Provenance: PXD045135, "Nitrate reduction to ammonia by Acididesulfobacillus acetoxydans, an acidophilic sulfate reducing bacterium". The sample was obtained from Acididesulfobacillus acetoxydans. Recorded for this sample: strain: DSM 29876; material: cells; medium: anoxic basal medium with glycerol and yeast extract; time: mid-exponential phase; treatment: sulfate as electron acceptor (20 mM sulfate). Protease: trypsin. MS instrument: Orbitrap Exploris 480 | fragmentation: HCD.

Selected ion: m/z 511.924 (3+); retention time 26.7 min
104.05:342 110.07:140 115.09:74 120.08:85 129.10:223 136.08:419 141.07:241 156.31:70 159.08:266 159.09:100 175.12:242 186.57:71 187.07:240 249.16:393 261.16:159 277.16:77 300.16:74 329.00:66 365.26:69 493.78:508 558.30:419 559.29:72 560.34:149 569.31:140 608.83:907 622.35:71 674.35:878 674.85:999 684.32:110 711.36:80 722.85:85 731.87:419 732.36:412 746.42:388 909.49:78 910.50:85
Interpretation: ADMTEWRQIVER (confidence 0.99)
PTMs: none
Molecular formula: C65H104N20O21S
Calculated mass: 1532.7406 Da
Matched intensity: 59%
Protein: CTP synthase (pyrG, A0A8S0XAF1)
Location: 273-284
Species: Acididesulfobacillus acetoxydans
Observed mass: 1532.750 Da
Order not fixed by the main ion series: W6-E11
Assigned peaks:
imm M: 104.05
a2: 159.08
imm W: 159.09
y1: 175.12
b2: 187.07
y7^2+: 493.78
y8^2+: 558.30
y9^2+: 608.83
y10^2+: 674.35
y10^2+ M+1: 674.85
y11-H2O^2+: 722.85
y11^2+: 731.87